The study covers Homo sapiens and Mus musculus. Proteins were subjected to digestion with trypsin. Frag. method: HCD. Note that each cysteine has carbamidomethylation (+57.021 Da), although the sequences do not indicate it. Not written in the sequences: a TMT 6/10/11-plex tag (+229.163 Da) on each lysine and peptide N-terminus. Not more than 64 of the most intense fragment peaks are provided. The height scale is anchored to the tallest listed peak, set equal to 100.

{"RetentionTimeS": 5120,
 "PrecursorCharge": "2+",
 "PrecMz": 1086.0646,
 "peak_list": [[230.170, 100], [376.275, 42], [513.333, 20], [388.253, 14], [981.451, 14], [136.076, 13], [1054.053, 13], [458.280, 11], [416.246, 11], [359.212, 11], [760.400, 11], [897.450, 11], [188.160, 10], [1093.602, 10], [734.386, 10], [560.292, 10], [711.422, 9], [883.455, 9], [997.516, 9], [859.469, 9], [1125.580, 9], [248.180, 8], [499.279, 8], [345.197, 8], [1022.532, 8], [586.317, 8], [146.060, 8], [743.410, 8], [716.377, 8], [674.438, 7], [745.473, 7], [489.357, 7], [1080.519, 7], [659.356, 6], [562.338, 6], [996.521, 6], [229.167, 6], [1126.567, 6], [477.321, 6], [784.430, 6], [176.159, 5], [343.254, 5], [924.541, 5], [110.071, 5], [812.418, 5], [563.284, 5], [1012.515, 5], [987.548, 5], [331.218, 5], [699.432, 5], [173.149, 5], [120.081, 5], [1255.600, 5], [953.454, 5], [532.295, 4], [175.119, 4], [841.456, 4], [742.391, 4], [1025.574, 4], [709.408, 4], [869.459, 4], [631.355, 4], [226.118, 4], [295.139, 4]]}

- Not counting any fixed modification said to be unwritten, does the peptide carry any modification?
  Yes. To report: oxidation on M2.

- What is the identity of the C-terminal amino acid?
  Lysine (K)

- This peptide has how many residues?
  The peptide has 15 residues.

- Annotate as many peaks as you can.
  120.081: imm(F)
230.170: whole tag
376.275: y1
388.253: a1
416.246: b1
477.321: y2
563.284: b2
586.317: b3-CH4SO
711.422: y4
1012.515: y7
1054.053: precursor-CH4SO 2+

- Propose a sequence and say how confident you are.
  WM[Oxidation]SPEAVLEGDFSTK
Conf.: 0.90